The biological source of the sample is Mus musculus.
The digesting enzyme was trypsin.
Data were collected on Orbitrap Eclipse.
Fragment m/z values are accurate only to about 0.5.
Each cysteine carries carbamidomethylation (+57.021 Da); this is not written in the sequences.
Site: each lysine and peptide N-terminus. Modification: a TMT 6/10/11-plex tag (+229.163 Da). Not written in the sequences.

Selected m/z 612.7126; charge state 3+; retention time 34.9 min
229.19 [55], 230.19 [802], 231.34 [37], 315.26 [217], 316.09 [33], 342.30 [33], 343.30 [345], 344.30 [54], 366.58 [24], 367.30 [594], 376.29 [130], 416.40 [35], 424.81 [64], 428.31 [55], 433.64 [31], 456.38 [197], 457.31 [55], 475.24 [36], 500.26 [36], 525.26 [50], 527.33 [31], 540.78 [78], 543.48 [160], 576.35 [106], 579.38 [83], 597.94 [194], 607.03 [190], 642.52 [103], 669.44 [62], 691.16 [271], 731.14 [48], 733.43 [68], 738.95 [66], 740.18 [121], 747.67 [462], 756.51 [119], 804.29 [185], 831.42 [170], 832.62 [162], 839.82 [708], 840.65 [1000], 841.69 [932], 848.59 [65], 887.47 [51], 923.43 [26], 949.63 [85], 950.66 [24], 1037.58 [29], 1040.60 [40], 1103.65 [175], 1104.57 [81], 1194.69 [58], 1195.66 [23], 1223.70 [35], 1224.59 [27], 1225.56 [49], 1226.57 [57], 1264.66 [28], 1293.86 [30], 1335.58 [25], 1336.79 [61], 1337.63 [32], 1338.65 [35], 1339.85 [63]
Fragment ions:
y2++: 367.30
y9++: 747.67
b1+: 343.30
y8++: 691.16
a1+: 315.26
b2+: 456.38
y6++: 597.94
prec-H2O+++: 607.03
b8+: 1103.65
b3+ or b8-H2O++: 543.48
y1+: 376.29
b5+: 756.51
b4+: 642.52
y4+: 949.63
b8+ M+1: 1104.57
y5++: 540.78
y2+: 733.43
y3+: 848.59
y3++: 424.81
y6+: 1194.69
a2+: 428.31
b2+ M+1: 457.31
b6+: 887.47
b9++: 731.14
y7+: 1293.86
y4+ M+1: 950.66
y6+ M+1: 1195.66
Call: ILSVNMTDKK 99%
Elemental formula: C73[13C]12H149N16[15N]3O22S | Theoretical neutral mass: 1835.1159 Da | Bond coverage: 9 of 9 | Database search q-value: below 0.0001 | Source protein: Sucrase-isomaltase, intestinal (Mgam, A0A571BF69) | Protein positions: 3593-3602 | Protein's organism: Mus musculus | Neutral mass: 1835.116 Da | Stretches of unproven order: none